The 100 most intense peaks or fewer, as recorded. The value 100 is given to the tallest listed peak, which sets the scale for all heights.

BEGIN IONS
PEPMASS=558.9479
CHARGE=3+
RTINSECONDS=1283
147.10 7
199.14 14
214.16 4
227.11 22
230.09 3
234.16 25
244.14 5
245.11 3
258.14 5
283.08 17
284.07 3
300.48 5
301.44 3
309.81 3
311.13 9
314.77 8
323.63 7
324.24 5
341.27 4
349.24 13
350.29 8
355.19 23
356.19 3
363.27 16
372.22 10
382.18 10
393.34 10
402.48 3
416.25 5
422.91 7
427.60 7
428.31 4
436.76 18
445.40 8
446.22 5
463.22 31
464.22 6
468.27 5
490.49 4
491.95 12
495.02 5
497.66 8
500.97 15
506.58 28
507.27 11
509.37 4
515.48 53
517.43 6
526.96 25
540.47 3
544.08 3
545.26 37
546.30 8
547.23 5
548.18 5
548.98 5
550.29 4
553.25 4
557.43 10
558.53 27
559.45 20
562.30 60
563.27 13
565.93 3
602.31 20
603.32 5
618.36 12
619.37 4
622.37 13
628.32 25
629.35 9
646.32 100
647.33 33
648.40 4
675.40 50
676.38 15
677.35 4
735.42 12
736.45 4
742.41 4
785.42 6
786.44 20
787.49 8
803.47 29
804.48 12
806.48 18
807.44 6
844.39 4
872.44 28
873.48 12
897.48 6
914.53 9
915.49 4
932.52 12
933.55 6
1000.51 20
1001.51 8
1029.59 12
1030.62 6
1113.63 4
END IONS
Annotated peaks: y(1) +K 147.10, y(2) +S 234.16, y(3) +D 349.24, y(4) +N 463.22, y(5) +V 562.30, y(6) +L 675.40, y(7) +Q 803.47, y(8) +E 932.52, y(9) +P 1029.59, y(9)(2+) 515.48, y(10)(2+) +T 565.93, b(2) +TR 258.14, b(4) +GT 416.25, b(5) +E 545.26, b(6) +T 646.32, b(6)(2+) 323.63, b(7)(2+) +P 372.22, b(8) +E 872.44, b(8)(2+) 436.76, b(9) +Q 1000.51, b(9)(2+) 500.97, b(10) +L 1113.63, y(7)-H2O 785.42, y(7)-NH3 786.44, y(7)-H2O(2+) 393.34, b(6)-H2O 628.32, b(7)-H2O(2+) 363.27, b(9)-H2O(2+) 491.95, a(6) 618.36, y(4) 13C 464.22, b(5) 13C 546.30, y(5) 13C 563.27, b(6)-H2O 13C 629.35, b(6) 13C 647.33, y(6) 13C 676.38, y(7) 13C 804.48, b(8) 13C 873.48, y(8) 13C 933.55, b(9) 13C 1001.51, y(9) 13C 1030.62
Potential peptides: {"TRGTETPEQLVNDSK": "99%"}
PTMs: none
Calculated monoisotopic mass: 1673.8220 Da
Cleavages seen: 12 of 14
Protein's organism: Ruminiclostridium cellulolyticum

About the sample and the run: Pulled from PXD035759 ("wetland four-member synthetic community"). Recorded for this sample: organism: Ruminiclostridium cellulolyticum + Desulfovibrio vulgaris + Methanospirillum hungatei + Methanosaeta concilii; strain: H10 + Hildenborough + JF-1 + GP6; material: cells (quad-culture cell pellet); medium: modified VM medium with 10 g/L cellulose. enzyme=trypsin. MS instrument: LTQ Orbitrap Elite | fragmentation: HCD. Low-resolution MS/MS; allow 0.5 m/z on fragment masses.